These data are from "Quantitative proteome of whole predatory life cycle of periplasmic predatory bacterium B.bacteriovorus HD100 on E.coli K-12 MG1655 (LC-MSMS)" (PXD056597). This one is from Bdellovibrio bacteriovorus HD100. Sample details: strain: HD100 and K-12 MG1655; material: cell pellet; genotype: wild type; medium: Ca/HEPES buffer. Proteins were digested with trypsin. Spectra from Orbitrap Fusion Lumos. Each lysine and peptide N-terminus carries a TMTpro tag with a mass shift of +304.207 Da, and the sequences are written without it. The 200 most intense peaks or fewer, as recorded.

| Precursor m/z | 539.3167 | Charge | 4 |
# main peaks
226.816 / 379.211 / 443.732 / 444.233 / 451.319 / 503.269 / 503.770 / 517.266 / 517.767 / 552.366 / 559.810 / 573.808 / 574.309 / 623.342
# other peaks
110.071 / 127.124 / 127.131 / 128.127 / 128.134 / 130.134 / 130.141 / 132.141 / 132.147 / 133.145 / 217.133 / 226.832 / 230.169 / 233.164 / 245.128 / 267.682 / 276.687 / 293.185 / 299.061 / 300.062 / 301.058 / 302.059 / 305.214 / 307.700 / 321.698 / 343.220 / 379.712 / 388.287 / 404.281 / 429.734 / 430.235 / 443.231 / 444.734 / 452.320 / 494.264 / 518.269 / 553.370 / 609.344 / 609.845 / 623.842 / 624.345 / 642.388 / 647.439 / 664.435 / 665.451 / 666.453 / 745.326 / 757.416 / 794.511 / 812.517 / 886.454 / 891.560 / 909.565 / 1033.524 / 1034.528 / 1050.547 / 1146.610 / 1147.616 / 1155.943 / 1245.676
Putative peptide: VTHDEFLVPFLTK 0.99
Modified residues: only the fixed ones | Formula: C90[13C]14H162N18[15N]4O26 | Theoretical neutral mass: 2153.2382 Da | Share of listed intensity explained: 82% | Bonds covered: 11 of 12 | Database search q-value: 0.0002 | Source protein: Aminoglycoside phosphotransferase domain-containing protein (Bd0154, Q6MRD4) | Protein positions: 9-21 | Organism: Bdellovibrio bacteriovorus | Order not fixed by the main ion series: T2-H3
Matched peaks:
- b6^2+, 517.266
- b5^2+, 443.732
- b7^2+, 573.808
- b6^2+ iso1, 517.767
- y2, 552.366
- y1, 451.319
- b7^2+ iso1, 574.309
- b5^2+ iso1, 444.233
- b4^2+, 379.211
- b8^2+, 623.342
- y3, 665.451
- b6^2+ iso2, 518.269
- internal PF-CO, 217.133
- y2 iso1, 553.370
- reporter ion, 132.141
- reporter ion, 132.147
- b8^2+ iso1, 623.842
- internal PF, 245.128
- reporter ion, 130.134
- reporter ion, 127.131
- y3-H2O, 647.439
- b4^2+ iso1, 379.712
- y1 iso1, 452.320
- reporter ion, 128.127
- reporter ion, 133.145
- y2^2+, 276.687
- b3, 642.388
- reporter ion, 128.134
- b3^2+, 321.698
- reporter ion, 127.124
- b5^2+ iso2, 444.734
- b6, 1033.524
- reporter ion, 130.141
- imm. H, 110.071
- b1, 404.281
- y4, 812.517
- b7, 1146.610
- b5, 886.454
- whole tag, 305.214
- b4, 757.416
- y5-H2O, 891.560
- b6 iso1, 1034.528
- y2-H2O^2+, 267.682
- b8^2+ iso2, 624.345
- y4-H2O, 794.511
- b8, 1245.676
- y3 iso1, 666.453
- b7 iso1, 1147.616
- y5, 909.565